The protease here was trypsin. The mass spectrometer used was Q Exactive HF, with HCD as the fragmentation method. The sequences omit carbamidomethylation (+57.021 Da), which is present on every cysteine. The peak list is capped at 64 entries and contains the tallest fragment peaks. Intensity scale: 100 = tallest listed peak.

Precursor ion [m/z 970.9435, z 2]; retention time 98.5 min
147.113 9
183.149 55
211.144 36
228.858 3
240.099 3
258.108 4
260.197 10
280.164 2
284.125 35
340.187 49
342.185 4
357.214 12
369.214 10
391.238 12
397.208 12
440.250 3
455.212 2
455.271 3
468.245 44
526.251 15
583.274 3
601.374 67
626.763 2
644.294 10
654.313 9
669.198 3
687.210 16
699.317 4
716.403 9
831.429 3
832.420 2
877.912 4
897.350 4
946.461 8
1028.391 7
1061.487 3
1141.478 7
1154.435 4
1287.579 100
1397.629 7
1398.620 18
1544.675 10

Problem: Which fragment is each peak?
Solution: y1 +K 147.113, y2 +I 260.197, y3 +M 391.238, y5 +PI 601.374, y6 +D 716.403, y7 +D 831.429, y8 +D 946.461, y9 +D 1061.487, y11 +PE 1287.579, y11 2+ 644.294, y13 +EQ 1544.675, y15 2+ +PI 877.912, b3 +DAP 284.125, b4 +I 397.208, b5 +E 526.251, b6 +Q 654.313, y12-H2O 1397.629, y12-NH3 1398.620, y12-H2O 2+ 699.317, a4 369.214, internal-PI-CO 183.149, internal-PI 211.144, internal-EQ-H2O 240.099, internal-EQ 258.108, internal-PIE 340.187, internal-PIM 342.185, internal-PIMI 455.271, internal-PIEQ 468.245, internal-PEDDDD 687.210

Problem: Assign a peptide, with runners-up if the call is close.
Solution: DAPIEQPEDDDDPIMIK, 0.99

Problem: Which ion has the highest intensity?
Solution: The ion y11 gives the peak at m/z 1287.579; it corresponds to the last 11 residues (PEDDDDPIMIK), charge 1+.

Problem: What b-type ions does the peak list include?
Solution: b3, b4, b5 and b6.

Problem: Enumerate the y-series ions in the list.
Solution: y1, y2, y3, y5, y6, y7, y8, y9, y11, y13 and y15.